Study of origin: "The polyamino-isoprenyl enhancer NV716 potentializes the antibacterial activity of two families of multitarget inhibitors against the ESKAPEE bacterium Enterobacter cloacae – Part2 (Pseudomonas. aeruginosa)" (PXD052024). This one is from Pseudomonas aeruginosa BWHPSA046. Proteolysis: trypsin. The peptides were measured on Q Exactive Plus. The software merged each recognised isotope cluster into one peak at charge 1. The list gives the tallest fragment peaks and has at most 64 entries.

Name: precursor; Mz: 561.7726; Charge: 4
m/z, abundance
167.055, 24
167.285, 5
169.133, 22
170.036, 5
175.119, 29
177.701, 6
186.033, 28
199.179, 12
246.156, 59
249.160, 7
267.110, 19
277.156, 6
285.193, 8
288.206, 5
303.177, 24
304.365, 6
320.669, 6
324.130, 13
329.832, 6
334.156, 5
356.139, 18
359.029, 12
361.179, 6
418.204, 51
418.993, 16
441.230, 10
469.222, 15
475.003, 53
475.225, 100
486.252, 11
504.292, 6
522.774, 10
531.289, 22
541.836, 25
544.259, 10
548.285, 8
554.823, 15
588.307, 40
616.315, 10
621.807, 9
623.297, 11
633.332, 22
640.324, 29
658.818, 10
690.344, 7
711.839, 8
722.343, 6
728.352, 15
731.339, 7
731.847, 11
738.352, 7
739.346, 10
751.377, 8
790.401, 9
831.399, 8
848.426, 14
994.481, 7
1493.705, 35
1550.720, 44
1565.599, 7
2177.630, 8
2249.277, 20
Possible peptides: {"EHSDKPLHDISYAYLGD(+57.02)AR": "35%", "none of these": "65%"}
Annotation:
y1 +R	175.119
y2 +A	246.156
y3 +D(+57.02)	418.204
y4 +G	475.225
y5 +L	588.307
y6 +Y	751.377
b2 +EH	267.110
b12 2+	711.839
b13 +A	1493.705
b13-H2O 2+	738.352